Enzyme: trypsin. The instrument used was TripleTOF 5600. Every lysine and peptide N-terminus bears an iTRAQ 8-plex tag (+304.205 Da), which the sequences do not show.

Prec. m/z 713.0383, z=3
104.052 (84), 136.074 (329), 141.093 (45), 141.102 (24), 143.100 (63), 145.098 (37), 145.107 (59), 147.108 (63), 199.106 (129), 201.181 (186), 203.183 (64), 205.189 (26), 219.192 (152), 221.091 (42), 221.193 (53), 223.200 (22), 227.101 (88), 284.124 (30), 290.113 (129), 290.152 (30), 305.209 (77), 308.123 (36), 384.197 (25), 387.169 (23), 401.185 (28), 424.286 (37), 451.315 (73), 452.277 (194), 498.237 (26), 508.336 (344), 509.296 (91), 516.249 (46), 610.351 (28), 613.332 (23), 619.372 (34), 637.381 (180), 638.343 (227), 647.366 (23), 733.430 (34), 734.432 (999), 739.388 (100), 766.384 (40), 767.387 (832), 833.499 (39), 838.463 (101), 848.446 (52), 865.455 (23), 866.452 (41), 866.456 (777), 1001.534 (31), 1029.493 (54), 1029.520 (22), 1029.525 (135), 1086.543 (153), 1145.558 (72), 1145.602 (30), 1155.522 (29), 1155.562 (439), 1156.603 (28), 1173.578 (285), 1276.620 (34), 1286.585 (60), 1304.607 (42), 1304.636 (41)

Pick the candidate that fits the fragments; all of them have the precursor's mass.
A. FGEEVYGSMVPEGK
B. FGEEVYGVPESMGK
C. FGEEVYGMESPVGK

A. Compare the matched b and y ions: 14 for A, 9 for B and 9 for C.

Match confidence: very strong
Ion assignments: y4 at 734.432 | b4 at 767.387 | b5 at 866.456 | b8-18 at 1155.562 | y2 at 508.336 | immonium Y at 136.074 | b8 at 1173.578 | b3 at 638.343 | b1 at 452.277 | y3 at 637.381 | b7 at 1086.543 | int. YGS-18 at 290.113 | int. PE-28 at 199.106 | a5 at 838.463 | a4 at 739.388 | b2 at 509.296 | int. PE at 227.101 | immonium M at 104.052 | cleaved tag at 305.209 | y1 at 451.315 | b9-18 at 1286.585 | b5-18 at 848.446 | int. YG at 221.091 | b9 at 1304.607 | y5 at 833.499 | a1 at 424.286 | int. YGS at 308.123 | a9 at 1276.620 | y3-18 at 619.372 | int. PEG at 284.124 | a3 at 610.351 | b6 at 1029.520